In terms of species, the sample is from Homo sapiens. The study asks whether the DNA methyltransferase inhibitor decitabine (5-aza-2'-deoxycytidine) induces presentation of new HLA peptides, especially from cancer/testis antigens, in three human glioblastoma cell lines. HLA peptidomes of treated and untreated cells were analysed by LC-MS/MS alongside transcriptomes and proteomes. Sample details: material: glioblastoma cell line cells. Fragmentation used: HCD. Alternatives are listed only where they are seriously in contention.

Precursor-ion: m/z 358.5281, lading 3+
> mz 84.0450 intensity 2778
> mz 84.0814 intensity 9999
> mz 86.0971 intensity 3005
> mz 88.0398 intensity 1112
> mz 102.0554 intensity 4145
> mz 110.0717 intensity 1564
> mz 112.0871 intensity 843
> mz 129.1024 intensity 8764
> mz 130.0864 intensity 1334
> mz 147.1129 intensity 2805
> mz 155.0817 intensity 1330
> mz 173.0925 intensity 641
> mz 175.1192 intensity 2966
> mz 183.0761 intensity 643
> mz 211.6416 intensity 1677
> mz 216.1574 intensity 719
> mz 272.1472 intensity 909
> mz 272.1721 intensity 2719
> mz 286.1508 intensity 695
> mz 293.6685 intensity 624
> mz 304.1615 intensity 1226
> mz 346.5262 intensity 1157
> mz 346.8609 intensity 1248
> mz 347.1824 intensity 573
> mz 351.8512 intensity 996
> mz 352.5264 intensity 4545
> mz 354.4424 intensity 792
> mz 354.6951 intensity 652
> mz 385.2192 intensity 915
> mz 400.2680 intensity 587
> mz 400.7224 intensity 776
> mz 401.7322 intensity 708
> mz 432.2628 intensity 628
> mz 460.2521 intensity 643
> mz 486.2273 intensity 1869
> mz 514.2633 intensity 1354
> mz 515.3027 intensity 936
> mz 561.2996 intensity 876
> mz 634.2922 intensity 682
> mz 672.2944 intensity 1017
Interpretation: EAAHKDFKK
Confidence: 90%
PTMs: none
Calculated monoisotopic mass: 1072.5665 Da
Mass error: -3.8 ppm
Share of listed intensity explained: 58%
From protein: Fragile X messenger ribonucleoprotein 1 (FMR1, Q06787)
Taxon: Homo sapiens
Observed mass: 1072.562 Da
What each peak is: imm. E-H2O = 84.0450, imm. K-NH3 = 84.0814, imm. D = 88.0398, a1 = 102.0554, imm. H = 110.0717, y1-H2O = 129.1024, y1-NH3 = 130.0864, y1 = 147.1129, a2 = 173.0925, b2-H2O = 183.0761, y3^2 = 211.6416, precursor-H2O^3 = 352.5264, y6^2 = 401.7322, b6-H2O = 634.2922